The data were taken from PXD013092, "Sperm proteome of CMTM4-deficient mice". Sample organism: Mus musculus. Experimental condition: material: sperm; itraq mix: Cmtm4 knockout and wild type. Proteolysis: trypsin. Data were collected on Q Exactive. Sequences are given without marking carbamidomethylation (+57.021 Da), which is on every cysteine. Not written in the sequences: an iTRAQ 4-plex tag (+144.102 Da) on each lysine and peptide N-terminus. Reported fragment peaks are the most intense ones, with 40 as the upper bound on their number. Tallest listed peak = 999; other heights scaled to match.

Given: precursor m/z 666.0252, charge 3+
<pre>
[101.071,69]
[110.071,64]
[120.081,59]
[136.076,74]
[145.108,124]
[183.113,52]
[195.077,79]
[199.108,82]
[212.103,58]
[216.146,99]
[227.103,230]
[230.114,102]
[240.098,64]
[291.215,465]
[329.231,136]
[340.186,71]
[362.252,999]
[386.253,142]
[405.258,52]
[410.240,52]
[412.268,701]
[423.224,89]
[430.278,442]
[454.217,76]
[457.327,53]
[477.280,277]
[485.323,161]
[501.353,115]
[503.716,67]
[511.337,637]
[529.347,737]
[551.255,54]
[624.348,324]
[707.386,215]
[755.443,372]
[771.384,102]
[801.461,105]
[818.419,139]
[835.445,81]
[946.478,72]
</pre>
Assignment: ALTVPELTQQM(ox)FDAK
How sure: high, 99%
PTMs: oxidation on M11
Molecular formula: C83[13C]6H146N20[15N]2O27S
Precursor error: -2.6 ppm
Intensity explained: 82%
Cleavages seen: 10 of 14
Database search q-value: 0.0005
Precursor neutral mass: 1995.054 Da
Residues whose order the peaks leave open: P5-E6, L7-Q10
Peak assignments: 291.215 is y1+ | 362.252 is y2+ | 477.280 is y3+ | 624.348 is y4+ | 771.384 is y5+ | 216.146 is b1+ | 329.231 is b2+ | 430.278 is b3+ | 529.347 is b4+ | 755.443 is b6+ | 707.386 is y5-CH4SO+ | 835.445 is y6-CH4SO+ | 412.268 is b3-H2O+ | 511.337 is b4-H2O+ | 501.353 is a4+ | 199.108 is int(PE-CO) | 212.103 is int(TQ-H2O) | 227.103 is int(PE) | 230.114 is int(TQ) | 340.186 is int(PEL) | 101.071 is immonium Q | 120.081 is immonium F | 145.108 is tag ion